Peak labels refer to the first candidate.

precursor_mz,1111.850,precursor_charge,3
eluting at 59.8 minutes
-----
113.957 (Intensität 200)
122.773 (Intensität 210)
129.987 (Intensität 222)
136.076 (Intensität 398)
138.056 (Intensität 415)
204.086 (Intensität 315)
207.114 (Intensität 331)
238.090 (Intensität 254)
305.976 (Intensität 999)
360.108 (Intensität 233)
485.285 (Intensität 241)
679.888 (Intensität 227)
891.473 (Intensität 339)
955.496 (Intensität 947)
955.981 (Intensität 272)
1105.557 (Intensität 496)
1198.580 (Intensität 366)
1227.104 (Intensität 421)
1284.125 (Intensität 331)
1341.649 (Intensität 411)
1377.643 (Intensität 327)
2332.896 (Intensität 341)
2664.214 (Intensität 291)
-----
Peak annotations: 891.473: y_16 2+, 955.981: y_17 2+, 1105.557: y_20 2+, 1198.580: y_22 2+, 1227.104: y_23 2+, 1377.643: y_26 2+, 207.114: a_2, 136.076: immonium Y
Assignment: AYEDTADDGGELADERPAFPMVTAPLAQ[+0.9840]PER (confidence 40%); another sequence or form (confidence 60%)
Measured neutral mass: 3332.528 Da

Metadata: The biological source of the sample is Homo sapiens. Recorded for this sample: run type: fraction series; material: kidney cortex biopsy, pooled; fraction: gel slice 07. The proteins underwent trypsin digestion. MS used: Q Exactive HF.